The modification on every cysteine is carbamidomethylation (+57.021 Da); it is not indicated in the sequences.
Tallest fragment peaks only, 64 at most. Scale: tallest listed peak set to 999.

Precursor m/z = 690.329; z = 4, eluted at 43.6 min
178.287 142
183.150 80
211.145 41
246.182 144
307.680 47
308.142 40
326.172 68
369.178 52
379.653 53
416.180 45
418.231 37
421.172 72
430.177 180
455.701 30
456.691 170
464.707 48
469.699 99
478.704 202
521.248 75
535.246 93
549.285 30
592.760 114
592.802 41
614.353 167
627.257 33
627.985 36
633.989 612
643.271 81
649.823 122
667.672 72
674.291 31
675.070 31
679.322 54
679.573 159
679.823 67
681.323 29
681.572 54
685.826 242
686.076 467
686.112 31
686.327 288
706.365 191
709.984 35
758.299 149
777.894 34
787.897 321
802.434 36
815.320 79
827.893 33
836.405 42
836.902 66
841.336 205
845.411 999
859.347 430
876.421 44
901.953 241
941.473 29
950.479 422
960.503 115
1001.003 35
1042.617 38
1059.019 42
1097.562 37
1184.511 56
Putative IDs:
#1 M[+15.9949]AMHGVDTPIDYLNSHGTSTPVGDVK 0.80
#2 MAM[+15.9949]HGVDTPIDYLNSHGTSTPVGDVK 0.15
Source protein: 3-oxoacyl-[acyl-carrier-protein] synthase 1 (fabB, P0A953)
Organism: Escherichia coli
Peak identities, assuming the first: {"y16++": 845.411, "y18+++": 633.989, "p-NH3++++": 686.076, "b8": 859.347, "y18++": 950.479, "y15++": 787.897, "p-NH3++++ iso1": 686.327, "p-H2O++++": 685.826, "y17++": 901.953, "b8-H2O": 841.336, "b9++": 478.704, "y14++": 706.365, "b8++": 430.177, "y6": 614.353, "b7": 758.299, "y2": 246.182, "y13++": 649.823, "y10": 960.503, "b11++": 592.760, "b9-H2O++": 469.699, "b10++": 535.246, "b6": 643.271, "PI-CO internal": 183.150, "b8-H2O++": 421.172, "y19+++": 667.672, "PID internal": 326.172, "y16-NH3++": 836.902, "b11": 1184.511, "b7++": 379.653, "PVGD internal": 369.178, "y6++": 307.680, "y16-H2O++": 836.405, "y12++": 592.802, "PI internal": 211.145, "y11": 1097.562, "y4": 418.231, "y8": 802.434, "y19++": 1001.003, "b12++": 674.291, "y11++": 549.285, "y18-H2O++": 941.473}

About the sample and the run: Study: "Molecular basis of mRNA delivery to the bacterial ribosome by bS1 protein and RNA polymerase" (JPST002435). The biological material was derived from Escherichia coli. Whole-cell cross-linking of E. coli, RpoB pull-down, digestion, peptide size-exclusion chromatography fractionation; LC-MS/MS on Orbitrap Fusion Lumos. The protein sample was treated with trypsin for digestion. Acquired on Orbitrap Fusion Lumos with HCD.